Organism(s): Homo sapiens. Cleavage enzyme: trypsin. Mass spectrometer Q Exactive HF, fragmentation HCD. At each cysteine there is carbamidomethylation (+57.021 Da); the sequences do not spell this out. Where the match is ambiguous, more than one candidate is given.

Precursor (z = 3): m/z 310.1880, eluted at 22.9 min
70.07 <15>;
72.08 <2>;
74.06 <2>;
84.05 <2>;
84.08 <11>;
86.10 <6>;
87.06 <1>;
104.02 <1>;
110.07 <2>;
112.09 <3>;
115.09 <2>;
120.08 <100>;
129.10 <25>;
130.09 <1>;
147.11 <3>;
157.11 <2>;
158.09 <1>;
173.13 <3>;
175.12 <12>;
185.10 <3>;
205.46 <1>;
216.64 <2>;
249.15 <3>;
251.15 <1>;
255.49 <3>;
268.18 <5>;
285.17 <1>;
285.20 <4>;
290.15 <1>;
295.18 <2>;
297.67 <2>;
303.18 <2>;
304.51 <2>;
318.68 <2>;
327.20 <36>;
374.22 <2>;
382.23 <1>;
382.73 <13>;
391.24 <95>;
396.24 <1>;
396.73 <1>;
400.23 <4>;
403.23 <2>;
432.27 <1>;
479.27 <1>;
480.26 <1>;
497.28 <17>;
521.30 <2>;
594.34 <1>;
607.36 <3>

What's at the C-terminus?
R (arginine).

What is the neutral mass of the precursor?
Neutral mass = 3 × (m/z − 1.00728) = 927.542 Da.

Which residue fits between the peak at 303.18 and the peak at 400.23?
Here the gap is 97.05, a match for proline (P) with its residue mass of 97.05.

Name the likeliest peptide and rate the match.
FKRPPQR
P(correct): 99%

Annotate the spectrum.
120.08: immonium F
391.24: y6^2
327.20: y5^2
497.28: y4
70.07: immonium P
382.73: y6-17^2
175.12: y1
84.08: immonium K-17
400.23: y3
285.20: internal KR
249.15: y4^2
112.09: immonium R-17
84.05: immonium Q-17
303.18: y2
304.51: parent-17^3
318.68: y5-17^2
157.11: y1-18
216.64: b3^2
158.09: y1-17
479.27: y4-18
432.27: b3
480.26: y4-17
285.17: y2-18

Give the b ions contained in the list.
b3.

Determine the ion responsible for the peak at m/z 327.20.
The signal at m/z 327.20 is annotated y5^2: the last 5 residues (RPPQR), charge 2+.

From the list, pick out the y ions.
y1, y2, y3, y4, y5 and y6.